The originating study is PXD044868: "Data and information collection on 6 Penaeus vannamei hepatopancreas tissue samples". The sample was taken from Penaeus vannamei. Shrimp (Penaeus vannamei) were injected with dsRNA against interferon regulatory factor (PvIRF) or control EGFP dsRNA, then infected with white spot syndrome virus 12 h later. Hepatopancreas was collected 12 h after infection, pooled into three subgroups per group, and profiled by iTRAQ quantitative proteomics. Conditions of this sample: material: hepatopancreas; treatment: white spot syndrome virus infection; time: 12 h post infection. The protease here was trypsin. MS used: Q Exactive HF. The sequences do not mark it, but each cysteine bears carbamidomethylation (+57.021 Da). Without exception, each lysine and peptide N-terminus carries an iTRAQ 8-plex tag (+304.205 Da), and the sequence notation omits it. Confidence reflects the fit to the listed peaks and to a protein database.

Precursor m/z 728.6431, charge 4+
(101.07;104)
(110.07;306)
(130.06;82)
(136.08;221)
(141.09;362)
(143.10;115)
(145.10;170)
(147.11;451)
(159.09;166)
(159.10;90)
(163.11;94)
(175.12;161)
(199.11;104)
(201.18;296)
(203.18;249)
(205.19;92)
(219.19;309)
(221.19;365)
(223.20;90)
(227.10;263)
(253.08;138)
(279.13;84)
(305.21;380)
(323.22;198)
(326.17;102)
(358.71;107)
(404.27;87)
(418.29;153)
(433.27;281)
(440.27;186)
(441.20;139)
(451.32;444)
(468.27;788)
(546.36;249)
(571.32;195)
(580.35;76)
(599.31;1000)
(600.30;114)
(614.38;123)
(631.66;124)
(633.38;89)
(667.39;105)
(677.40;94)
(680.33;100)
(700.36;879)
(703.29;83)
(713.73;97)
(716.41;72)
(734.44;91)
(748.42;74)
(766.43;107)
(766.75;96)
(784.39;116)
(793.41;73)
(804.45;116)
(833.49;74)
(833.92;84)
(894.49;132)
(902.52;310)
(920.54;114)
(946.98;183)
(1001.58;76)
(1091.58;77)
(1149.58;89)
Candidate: QISTVSVPEVDFDVSSLHSEK (near certain)
Modifications: only the fixed ones; Calculated mass: 2910.5436 Da; Precursor mass error: -0.1 ppm; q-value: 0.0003; Source protein: Gelsolin (C7M84_011321, A0A3R7MUZ7); Organism: Penaeus vannamei; Observed mass: 2910.543 Da; Residues whose order the peaks leave open: D11-V14, S15-L17
Fragment matches: {"y1": 451.32, "y2": 580.35, "y3": 667.39, "y4": 804.45, "y7": 1091.58, "y11(2+)": 784.39, "y12(2+)": 833.92, "y13(3+)": 599.31, "y14(2+)": 946.98, "y14(3+)": 631.66, "b1": 433.27, "b2": 546.36, "b3": 633.38, "b4": 734.44, "b5": 833.49, "b6": 920.54, "b4-H2O": 716.41, "b6-H2O": 902.52, "b7-H2O": 1001.58, "VPE internal": 326.17, "PEVDFD internal": 703.29, "imm(Q)": 101.07, "imm(H)": 110.07}